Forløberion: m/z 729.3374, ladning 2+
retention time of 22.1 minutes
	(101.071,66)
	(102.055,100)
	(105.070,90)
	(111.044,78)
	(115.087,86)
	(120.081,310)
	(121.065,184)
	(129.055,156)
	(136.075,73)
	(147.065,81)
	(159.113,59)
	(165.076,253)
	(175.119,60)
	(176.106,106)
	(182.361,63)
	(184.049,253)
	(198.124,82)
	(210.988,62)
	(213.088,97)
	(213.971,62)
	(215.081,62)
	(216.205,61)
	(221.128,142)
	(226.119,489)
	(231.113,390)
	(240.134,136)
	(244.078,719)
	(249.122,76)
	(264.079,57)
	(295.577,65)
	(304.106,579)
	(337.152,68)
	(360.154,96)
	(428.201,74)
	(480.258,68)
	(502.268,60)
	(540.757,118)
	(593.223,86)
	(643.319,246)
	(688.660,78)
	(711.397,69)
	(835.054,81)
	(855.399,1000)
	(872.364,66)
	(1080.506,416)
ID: FTEPQPDYSAFR
How sure: 0.99
Close rivals: n/a
Chemical formula: C67H92N16O21
Share of listed intensity explained: 51%
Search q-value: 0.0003
Fragment ions:
101.071 immonium Q
102.055 immonium E
120.081 immonium F
136.075 immonium Y
175.119 y1
198.124 internal PQ-CO
213.088 internal PD
221.128 a2
226.119 internal PQ
231.113 b2-H2O
249.122 b2
360.154 b3-H2O
428.201 y7++
480.258 y4
540.757 y9++
643.319 y5
855.399 y7
1080.506 y9

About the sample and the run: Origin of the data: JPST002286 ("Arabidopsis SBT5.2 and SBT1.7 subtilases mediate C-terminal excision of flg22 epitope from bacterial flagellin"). Recorded for this sample: organism: Arabidopsis thaliana; strain: Columbia; material: native 2D gel piece of submerged culture medium; genotype: wild type; medium: B5 liquid medium with 1% sucrose; extract: in-gel Lys-C/trypsin digest. Digestion protease: trypsin. Peptides were fragmented with HCD and the spectra were recorded on Q Exactive.